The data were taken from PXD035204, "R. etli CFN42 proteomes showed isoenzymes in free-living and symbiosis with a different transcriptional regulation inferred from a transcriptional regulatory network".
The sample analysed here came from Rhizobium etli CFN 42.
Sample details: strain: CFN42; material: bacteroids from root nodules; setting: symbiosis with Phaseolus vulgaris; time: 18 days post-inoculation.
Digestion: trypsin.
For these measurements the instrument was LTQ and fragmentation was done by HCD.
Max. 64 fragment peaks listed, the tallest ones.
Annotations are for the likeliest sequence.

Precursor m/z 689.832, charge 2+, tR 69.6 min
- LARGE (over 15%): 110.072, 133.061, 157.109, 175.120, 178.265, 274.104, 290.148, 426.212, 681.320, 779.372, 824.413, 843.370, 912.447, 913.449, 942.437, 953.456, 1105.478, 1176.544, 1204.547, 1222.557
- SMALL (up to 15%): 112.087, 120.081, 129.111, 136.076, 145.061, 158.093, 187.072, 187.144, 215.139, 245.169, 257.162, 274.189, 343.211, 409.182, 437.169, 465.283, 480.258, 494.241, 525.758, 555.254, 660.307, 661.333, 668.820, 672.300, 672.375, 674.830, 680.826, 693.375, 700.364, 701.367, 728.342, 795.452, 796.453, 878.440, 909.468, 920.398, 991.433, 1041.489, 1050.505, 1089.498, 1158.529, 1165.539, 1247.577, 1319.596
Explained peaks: precursor-NH3++ at 681.32, y_8 at 953.46, b_4 at 426.21, y_1 at 175.12, y_11 at 1222.56, b_10 at 1105.48, b_11 at 1204.55, y_1-H2O at 157.11, y_7 at 824.41, b_9 at 991.43, precursor-H2O++ at 680.83, b_4-NH3 at 409.18, b_8 at 920.40, b_5 at 555.25, y_1-NH3 at 158.09, immonium F at 120.08, y_2-NH3 at 257.16, y_10 at 1165.54, y_2 at 274.19, immonium R-NH3 at 112.09, y_6 at 693.38
Top candidate: RGPDEMSFANVR
Match confidence: almost certain
Bond coverage: 9 of 11
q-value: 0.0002
Neutral mass: 1377.649 Da
Residues whose order the peaks leave open: P3-D4, S7-F8